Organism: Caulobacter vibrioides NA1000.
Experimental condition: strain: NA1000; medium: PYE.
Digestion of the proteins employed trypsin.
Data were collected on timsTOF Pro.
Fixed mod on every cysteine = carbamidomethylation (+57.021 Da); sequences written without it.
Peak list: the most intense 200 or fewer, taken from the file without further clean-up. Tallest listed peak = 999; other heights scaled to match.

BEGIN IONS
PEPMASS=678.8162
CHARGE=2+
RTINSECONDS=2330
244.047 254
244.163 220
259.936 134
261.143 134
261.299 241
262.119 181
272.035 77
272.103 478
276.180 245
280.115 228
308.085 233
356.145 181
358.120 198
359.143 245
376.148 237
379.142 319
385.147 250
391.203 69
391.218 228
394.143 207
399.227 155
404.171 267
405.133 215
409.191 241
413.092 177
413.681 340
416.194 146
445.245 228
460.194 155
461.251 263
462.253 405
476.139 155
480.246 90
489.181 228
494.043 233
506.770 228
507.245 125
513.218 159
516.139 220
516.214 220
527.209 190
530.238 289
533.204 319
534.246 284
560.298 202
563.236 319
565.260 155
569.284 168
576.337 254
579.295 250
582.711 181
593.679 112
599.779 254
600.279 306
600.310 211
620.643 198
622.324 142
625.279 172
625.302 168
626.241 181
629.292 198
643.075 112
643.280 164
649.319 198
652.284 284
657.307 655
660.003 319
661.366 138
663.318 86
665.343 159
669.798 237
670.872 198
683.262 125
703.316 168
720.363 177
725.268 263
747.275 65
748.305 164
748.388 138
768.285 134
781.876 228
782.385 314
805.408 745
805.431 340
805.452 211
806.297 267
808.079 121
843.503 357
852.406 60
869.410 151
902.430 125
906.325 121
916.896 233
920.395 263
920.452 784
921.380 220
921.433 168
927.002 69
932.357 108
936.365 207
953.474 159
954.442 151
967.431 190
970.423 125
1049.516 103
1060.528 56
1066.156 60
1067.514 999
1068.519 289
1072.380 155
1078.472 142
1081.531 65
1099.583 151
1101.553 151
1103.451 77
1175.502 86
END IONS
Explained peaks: 461.251 [y4]; 661.366 [y6 +SI]; 748.388 [y7 +S]; 805.431 [y8 +G]; 920.452 [y9 +D]; 1067.514 [y10 +F]; 599.779 [y11^2 +M]; 967.431 [b10]; 902.430 [y9-H2O]; 1049.516 [y10-H2O]; 272.103 [b3-H2O]; 262.119 [a3]; 669.798 [precursor-H2O^2]; 600.279 [y11^2 13C]; 1068.519 [y10 13C]
Leading candidate: GTMFDGSSIAGWK 99%
Mods: none
Molecular formula: C60H89N15O19S
Bond coverage: 8 of 12
Protein match: Glutamine synthetase (glnA, A0A0H3C9D7)
Precursor neutral mass: 1355.618 Da
Specificity: one end was not made by the enzyme